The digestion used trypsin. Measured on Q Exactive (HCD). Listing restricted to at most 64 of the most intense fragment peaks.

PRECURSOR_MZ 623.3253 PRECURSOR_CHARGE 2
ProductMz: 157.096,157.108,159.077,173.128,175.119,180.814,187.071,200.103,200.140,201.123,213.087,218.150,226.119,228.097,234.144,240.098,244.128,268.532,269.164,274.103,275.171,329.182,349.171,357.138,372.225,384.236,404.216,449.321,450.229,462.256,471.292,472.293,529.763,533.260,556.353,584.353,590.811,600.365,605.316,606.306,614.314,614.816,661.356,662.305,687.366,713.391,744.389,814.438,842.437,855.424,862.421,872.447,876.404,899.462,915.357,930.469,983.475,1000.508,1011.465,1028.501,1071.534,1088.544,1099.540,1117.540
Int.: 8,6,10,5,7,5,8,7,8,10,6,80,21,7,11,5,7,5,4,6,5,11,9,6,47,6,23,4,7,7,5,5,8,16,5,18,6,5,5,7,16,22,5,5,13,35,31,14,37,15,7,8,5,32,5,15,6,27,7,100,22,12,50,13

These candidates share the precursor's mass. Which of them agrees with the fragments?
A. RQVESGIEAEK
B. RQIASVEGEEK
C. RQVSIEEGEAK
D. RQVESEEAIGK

C, that is, RQVSIEEGEAK. Totals of matched b and y ions: 5 for A, 1 for B, 13 for C and 3 for D.

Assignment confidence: 0.99
Peak identities: int(EG-CO) = 159.077 | int(EG) = 187.071 | y2-H2O+ = 200.140 | y2-NH3+ = 201.123 | y2+ = 218.150 | y3-H2O+ = 329.182 | b3+ = 384.236 | y4+ = 404.216 | b8++ = 450.229 | y5+ = 533.260 | b5+ = 584.353 | precursor-H2O++ = 614.314 | precursor-NH3++ = 614.816 | y6+ = 662.305 | b6+ = 713.391 | a7+ = 814.438 | b7+ = 842.437 | y8+ = 862.421 | b8+ = 899.462 | a9+ = 1000.508 | b9-NH3+ = 1011.465 | b9+ = 1028.501 | y10-H2O+ = 1071.534 | b10+ = 1099.540